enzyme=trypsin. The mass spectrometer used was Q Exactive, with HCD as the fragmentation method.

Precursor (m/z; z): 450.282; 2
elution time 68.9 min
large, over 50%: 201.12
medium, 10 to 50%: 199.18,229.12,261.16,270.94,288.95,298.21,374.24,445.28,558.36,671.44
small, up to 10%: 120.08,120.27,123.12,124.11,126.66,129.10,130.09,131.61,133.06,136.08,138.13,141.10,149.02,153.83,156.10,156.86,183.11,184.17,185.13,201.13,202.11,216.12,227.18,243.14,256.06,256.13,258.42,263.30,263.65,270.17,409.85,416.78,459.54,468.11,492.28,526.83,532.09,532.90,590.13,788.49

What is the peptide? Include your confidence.
DILIALGGK
P(correct): 0.99

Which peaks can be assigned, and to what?
129.10 → y1-H2O
130.09 → y1-NH3
185.13 → int. IA
199.18 → int. IL-CO
201.12 → a2
227.18 → int. IL
229.12 → b2
243.14 → y3-H2O
261.16 → y3
298.21 → int. LIA
374.24 → y4
445.28 → y5
558.36 → y6
671.44 → y7

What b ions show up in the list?
b2.

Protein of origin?
CrtU (crtU, G3G009), residues 272 to 280.